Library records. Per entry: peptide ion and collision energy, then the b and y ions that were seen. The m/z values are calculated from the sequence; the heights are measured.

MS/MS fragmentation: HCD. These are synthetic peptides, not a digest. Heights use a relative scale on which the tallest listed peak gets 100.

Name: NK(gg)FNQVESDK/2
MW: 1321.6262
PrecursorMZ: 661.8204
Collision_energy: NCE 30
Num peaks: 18
147.113 7 y1
262.140 7 y2
349.172 26 y3
357.188 40 b2
478.214 27 y4
504.257 16 b3
577.283 16 y5
604.799 40 y9^2+
618.299 4 b4
705.341 10 y6
746.358 4 b5
819.384 40 y7
845.426 5 b6
966.453 100 y8
974.469 5 b7
1061.501 1 b8
1176.528 2 b9
1208.591 2 y9

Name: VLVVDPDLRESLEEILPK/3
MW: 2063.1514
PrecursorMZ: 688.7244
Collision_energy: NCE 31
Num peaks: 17
147.113 5 y1
213.160 100 b2
244.166 88 y2
312.228 24 b3
357.250 13 y3
411.297 2 b4
470.334 5 y4
526.324 2 b5
599.376 2 y5
663.885 33 y11^2+
721.398 2 y12^2+
769.925 100 y13^2+
827.438 33 y14^2+
876.973 61 y15^2+
926.507 85 y16^2+
928.535 2 y8
983.049 9 y17^2+

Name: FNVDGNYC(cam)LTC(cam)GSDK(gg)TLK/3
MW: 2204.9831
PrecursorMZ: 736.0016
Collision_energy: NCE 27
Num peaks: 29
147.113 15 y1
260.197 5 y2
262.119 100 b2
361.187 9 b3
361.245 11 y3
403.224 2 y6^2+
476.214 6 b4
511.750 16 y8^2+
562.274 12 y9^2+
603.382 10 y4
618.816 3 y10^2+
647.278 8 b6
698.832 12 y11^2+
718.409 8 y5
780.363 16 y12^2+
805.441 15 y6
810.342 9 b7
862.463 56 y7
865.895 21 y14^2+
923.409 35 y15^2+
970.372 7 b8
972.943 33 y16^2+
1022.494 58 y8
1029.965 7 y17^2+
1030.446 7 b17^2+
1123.541 63 y9
1236.625 25 y10
1396.656 20 y11
1559.719 4 y12

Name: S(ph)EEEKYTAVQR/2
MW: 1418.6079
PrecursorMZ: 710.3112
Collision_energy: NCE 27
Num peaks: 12
175.119 11 y1
303.178 15 y2
402.246 9 y3
433.248 12 y7^2+
473.283 23 y4
497.769 20 y8^2+
562.291 26 y9^2+
574.331 48 y5
626.812 17 y10^2+
737.394 100 y6
865.489 33 y7
994.532 35 y8